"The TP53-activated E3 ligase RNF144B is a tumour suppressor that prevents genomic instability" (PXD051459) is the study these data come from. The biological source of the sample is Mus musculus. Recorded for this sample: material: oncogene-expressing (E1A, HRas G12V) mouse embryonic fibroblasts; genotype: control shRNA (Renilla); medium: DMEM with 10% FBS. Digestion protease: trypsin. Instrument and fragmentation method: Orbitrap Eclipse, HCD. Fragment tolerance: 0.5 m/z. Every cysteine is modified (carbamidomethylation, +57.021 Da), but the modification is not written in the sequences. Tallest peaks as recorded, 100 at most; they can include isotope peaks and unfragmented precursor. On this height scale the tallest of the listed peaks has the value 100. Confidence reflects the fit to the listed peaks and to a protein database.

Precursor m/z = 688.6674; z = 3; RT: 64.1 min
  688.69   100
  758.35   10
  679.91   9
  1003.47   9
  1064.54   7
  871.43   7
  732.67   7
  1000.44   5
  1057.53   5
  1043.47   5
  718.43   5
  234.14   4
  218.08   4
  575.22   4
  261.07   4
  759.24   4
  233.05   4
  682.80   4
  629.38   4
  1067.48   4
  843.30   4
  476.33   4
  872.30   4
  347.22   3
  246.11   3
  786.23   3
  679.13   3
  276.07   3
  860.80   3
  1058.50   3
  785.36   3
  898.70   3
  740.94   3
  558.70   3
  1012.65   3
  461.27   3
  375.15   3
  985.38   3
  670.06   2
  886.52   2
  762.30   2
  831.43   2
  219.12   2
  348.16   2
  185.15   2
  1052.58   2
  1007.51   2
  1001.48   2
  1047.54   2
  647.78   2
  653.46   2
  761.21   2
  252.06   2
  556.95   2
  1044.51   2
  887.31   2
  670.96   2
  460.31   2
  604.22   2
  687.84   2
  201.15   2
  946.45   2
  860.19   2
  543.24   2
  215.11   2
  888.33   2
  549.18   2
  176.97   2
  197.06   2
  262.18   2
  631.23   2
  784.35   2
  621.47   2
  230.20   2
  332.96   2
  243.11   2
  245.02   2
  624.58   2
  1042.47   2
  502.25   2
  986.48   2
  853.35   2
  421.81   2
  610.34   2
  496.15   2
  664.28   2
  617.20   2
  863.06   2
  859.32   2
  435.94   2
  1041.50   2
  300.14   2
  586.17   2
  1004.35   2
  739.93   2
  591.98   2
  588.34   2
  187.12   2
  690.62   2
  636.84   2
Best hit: RDEIDELEGFQQQEISK, 99%
Chemical formula: C87H138N24O34
Precursor error: -0.2 ppm
Explained intensity: 21%
Backbone bonds with an ion: 10 of 16
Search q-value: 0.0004
Protein's organism: Mus musculus
Explained peaks: y2 234.14; y3 347.22; y4 476.33; y5 604.22; y8 1007.51; y9 1064.54; y12^2 718.43; b3^2 201.15; b5 629.38; b6 758.35; b7 871.43; b8 1000.44; b9 1057.53; b14^2 859.32; parent-18^3 682.80; b6 isotope 759.24; b7 isotope 872.30; b8 isotope 1001.48; b9 isotope 1058.50